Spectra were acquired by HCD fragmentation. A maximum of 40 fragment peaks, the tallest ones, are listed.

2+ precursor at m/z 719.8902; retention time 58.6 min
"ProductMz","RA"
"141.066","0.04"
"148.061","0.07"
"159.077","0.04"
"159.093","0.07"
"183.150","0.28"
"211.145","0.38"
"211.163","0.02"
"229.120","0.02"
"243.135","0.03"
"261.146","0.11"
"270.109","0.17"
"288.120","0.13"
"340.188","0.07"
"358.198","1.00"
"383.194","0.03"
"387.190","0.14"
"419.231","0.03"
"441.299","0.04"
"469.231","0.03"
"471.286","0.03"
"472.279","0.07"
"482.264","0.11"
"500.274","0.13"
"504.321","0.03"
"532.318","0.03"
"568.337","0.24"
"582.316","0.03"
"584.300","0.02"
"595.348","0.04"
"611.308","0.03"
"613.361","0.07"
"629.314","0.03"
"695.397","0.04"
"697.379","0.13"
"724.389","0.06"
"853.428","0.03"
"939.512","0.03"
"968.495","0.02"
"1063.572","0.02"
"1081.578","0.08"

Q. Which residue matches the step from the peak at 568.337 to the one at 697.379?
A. The distance between the peaks is 129.042, which fits the residue mass of glutamate (E), 129.043.

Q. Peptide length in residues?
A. Length: 13 residues.

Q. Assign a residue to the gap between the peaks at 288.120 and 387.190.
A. The match is valine (V): gap 99.070, residue mass 99.068.

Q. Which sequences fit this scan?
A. GTEVLLEEPLPLE
Chance of being right: 99%

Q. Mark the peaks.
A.
| m/z | ion |
|---|---|
| 141.066 | b2-H2O |
| 148.061 | y1 |
| 159.077 | b2 |
| 183.150 | int(PL-CO) |
| 211.145 | int(PL) |
| 229.120 | int(EV) |
| 243.135 | y2-H2O |
| 261.146 | y2 |
| 270.109 | b3-H2O |
| 288.120 | b3 |
| 340.188 | y3-H2O |
| 358.198 | y3 |
| 387.190 | b4 |
| 469.231 | int(LEEP) |
| 471.286 | y4 |
| 472.279 | a5 |
| 482.264 | b5-H2O |
| 500.274 | b5 |
| 568.337 | y5 |
| 595.348 | b6-H2O |
| 613.361 | b6 |
| 697.379 | y6 |
| 724.389 | b7-H2O |
| 853.428 | b8-H2O |
| 939.512 | y8 |
| 968.495 | b9 |
| 1063.572 | b10-H2O |
| 1081.578 | b10 |

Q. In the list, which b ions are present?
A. b2, b3, b4, b5, b6, b9 and b10.

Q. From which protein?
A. Zinc finger protein 263 (ZNF263, O14978), residues 136 to 148.

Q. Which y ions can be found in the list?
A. y1, y2, y3, y4, y5, y6 and y8.